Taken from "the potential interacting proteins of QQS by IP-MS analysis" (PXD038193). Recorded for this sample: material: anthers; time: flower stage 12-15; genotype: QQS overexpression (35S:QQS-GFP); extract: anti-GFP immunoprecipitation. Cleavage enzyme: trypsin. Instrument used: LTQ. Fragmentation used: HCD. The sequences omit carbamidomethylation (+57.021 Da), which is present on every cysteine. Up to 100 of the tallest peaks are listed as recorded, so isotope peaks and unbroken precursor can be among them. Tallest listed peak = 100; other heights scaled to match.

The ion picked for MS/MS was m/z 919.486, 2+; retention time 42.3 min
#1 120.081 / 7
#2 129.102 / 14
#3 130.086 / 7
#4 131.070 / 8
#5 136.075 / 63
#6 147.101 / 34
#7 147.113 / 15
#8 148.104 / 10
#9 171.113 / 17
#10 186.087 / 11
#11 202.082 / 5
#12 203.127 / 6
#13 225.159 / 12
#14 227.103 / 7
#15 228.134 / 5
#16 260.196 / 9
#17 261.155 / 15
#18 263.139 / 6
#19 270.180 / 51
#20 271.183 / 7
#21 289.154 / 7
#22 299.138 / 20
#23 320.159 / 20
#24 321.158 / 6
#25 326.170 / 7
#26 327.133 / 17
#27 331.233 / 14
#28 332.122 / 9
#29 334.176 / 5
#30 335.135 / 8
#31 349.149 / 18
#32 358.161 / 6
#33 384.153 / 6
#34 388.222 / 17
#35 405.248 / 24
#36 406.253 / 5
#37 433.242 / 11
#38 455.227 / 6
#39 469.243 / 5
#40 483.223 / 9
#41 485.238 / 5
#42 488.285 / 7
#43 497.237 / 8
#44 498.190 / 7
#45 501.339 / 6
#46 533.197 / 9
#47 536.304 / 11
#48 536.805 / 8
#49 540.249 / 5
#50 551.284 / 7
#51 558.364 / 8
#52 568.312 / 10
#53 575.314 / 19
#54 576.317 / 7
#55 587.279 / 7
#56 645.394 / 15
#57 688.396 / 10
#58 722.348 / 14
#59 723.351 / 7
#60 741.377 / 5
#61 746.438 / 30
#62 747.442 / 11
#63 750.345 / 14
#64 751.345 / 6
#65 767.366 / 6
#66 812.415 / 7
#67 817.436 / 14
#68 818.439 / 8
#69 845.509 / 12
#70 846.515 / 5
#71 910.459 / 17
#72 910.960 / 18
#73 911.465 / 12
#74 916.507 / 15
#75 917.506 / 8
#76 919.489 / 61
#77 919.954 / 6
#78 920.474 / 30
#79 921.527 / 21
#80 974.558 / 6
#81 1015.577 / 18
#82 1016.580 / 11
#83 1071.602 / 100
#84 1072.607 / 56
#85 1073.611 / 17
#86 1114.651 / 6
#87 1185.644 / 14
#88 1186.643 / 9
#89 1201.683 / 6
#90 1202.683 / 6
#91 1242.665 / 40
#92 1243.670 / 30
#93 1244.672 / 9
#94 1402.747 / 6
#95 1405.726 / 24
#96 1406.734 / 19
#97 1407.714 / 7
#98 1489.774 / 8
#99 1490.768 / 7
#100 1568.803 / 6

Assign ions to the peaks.
y1: 147.11
y2: 260.20
y3: 331.23
y5: 501.34
y6: 558.36
y7: 645.39
y8: 746.44
y9: 845.51
y10: 974.56
y11: 1071.60
y11^2: 536.30
y12: 1185.64
y13: 1242.67
y14: 1405.73
y15: 1568.80
b2: 171.11
b3: 270.18
b4: 433.24
b7: 767.37
y1-18: 129.10
y1-17: 130.09
b7-17: 750.35
a4: 405.25
parent^2: 919.49
SGG internal: 202.08
PE internal: 227.10
GGI internal: 228.13
VY internal: 263.14
YY-28 internal: 299.14
GVY internal: 320.16
PEV internal: 326.17
YY internal: 327.13
YGN internal: 335.14
YYG internal: 384.15
GVYY internal: 483.22
imm Y: 136.08
b3 13C: 271.18
a4 13C: 406.25
y11^2 13C: 536.81
y8 13C: 747.44
b7-17 13C: 751.35
y9 13C: 846.52
y11 13C: 1072.61
y11 13C2: 1073.61
y12 13C: 1186.64
y13 13C: 1243.67
y13 13C2: 1244.67
y14 13C: 1406.73

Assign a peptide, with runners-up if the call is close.
1) IGVYYGNPEVTSGGIALK (very high, 99%)

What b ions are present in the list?
b2, b3, b4 and b7.

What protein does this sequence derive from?
DNA repair protein recA homolog 1, chloroplastic (RECA, Q39199), residues 275 to 292; number of other genes with the same peptide: 3.

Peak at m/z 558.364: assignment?
The ion observed at m/z 558.364 is y6. It represents the last 6 residues (GGIALK), charge 1+.

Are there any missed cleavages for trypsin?
No, none.